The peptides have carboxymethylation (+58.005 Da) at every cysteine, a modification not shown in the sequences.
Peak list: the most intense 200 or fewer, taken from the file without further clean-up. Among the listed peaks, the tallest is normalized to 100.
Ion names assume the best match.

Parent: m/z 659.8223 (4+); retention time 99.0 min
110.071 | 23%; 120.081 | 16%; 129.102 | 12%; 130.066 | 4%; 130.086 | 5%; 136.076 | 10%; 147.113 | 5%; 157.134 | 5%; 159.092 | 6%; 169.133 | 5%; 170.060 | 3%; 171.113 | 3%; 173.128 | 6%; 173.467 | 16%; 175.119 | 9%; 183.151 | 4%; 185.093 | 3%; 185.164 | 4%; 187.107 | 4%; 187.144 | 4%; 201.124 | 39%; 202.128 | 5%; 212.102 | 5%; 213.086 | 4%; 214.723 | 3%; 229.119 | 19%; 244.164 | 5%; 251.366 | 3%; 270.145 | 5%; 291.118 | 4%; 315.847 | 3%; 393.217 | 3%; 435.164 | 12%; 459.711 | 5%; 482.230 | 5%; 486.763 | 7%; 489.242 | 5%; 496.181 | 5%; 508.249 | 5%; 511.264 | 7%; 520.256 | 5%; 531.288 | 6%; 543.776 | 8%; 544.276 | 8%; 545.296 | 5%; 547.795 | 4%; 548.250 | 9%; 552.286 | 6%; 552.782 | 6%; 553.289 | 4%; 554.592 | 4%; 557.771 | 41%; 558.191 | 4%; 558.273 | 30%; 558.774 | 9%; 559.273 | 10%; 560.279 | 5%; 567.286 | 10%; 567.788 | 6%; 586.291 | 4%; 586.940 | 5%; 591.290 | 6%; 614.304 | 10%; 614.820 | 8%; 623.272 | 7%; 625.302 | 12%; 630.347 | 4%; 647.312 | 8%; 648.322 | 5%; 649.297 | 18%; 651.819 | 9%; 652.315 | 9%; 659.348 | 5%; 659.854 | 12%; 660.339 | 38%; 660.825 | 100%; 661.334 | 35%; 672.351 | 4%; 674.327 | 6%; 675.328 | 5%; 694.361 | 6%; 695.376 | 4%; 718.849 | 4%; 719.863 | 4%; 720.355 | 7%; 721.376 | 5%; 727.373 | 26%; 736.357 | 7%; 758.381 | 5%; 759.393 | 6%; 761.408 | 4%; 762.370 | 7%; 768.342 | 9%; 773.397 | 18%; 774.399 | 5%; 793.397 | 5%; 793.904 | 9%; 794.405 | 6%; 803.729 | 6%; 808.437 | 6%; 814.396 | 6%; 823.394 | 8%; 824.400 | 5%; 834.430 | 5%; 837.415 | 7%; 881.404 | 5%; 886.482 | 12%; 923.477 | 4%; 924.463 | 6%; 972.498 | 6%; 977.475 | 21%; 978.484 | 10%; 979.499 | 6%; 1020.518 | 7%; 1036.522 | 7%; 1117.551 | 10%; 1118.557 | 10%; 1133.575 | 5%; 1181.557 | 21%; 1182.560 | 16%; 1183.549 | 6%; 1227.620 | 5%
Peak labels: 147.113: y1 +K, 393.217: y3 +M[+15.9949]V, 508.249: y4 +D, 623.272: y5 +D, 736.357: y6 +L, 823.394: y7 +S, 1181.557: y10 +PNF, 837.415: y14++, 229.119: b2 +VE, 482.230: b10++, 129.102: y1-H2O, 130.086: y1-NH3, 559.273: y5-CH4SO, 759.393: y7-CH4SO, 1117.551: y10-CH4SO, 672.351: b7-H2O, 201.124: a2, 110.071: imm. H, 120.081: imm. F, 202.128: a2 isotope, 560.279: y5-CH4SO isotope, 824.400: y7 isotope, 1118.557: y10-CH4SO isotope, 1182.560: y10 isotope
Peptide call: VEPVGHADTGLEHIPNFSLDDM[+15.9949]VK
Reliability: 90%
Also possible: -
PTMs: oxidation on M22; Intensity explained: 23%; Bonds covered: 9 of 23; Species: Homo sapiens; Neutral mass: 2635.260 Da; Order not fixed by the main ion series: V1-E2, P3-G10, L11-I14, P15-F17, M22-V23

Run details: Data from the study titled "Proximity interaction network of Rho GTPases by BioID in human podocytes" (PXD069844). Sample organism: Homo sapiens. BioID proximity labelling in immortalized human podocytes with BirA-tagged RhoA, Rac1 and Cdc42 baits. Baits cover wild-type, nucleotide-free and constitutively active forms to map interactors of each nucleotide state. Sample conditions: material: immortalized podocytes, streptavidin pulldown; treatment: BioID bait Rac1; genotype: nucleotide-free mutant. Proteolysis was carried out with trypsin. MS instrument: Orbitrap Fusion.